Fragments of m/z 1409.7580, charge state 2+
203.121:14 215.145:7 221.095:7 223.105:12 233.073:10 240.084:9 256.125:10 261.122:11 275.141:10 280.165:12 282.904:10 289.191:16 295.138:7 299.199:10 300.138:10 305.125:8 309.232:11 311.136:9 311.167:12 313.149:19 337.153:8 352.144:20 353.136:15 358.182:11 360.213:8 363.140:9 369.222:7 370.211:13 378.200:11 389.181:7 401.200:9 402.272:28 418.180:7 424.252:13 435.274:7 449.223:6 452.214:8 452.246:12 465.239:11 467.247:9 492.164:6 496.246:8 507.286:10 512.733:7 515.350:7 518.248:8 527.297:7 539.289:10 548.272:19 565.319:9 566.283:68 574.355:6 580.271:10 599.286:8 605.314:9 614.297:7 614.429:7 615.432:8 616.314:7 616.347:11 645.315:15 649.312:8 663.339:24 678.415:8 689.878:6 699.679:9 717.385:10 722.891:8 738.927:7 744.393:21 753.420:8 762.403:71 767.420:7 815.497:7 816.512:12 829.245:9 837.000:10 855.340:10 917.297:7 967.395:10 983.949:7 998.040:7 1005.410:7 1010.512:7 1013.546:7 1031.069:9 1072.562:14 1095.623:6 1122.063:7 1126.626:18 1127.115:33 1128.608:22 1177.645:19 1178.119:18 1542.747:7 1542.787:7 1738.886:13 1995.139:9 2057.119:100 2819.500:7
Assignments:
2057.119	y21+
762.403	b7+
566.283	b5+
1127.115	y23++
402.272	y4+
663.339	b6+
744.393	b7-H2O+
352.144	b3+
548.272	b5-H2O+
1177.645	y24++
289.191	y3+
645.315	b6-H2O+
1072.562	b11+
465.239	b4+
378.200	int(YIT)
614.429	y6+
515.350	y5+
815.497	y8+
Putative peptide: TSYITPVPGGVGPM(+15.99)TVAM(+15.99)LVSNVLLAAK (confidence 0.90)
PTMs: oxidation on M14 and oxidation on M18; Molecular formula: C126H212N30O38S2; Mass error: -0.2 ppm; Matched intensity: 39%; Source protein: C-1-tetrahydrofolate synthase, mitochondrial (MIS1, P09440); Taxon: Saccharomyces cerevisiae; Precursor neutral mass: 2817.501 Da

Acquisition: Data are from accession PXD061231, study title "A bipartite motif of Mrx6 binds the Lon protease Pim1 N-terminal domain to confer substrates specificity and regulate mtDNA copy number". Biological source: Saccharomyces cerevisiae. The sample: material: mitochondria. The proteins underwent trypsin digestion. Measured on impact II. Processing: isotope clusters collapsed and converted to charge 1; other peaks left as measured.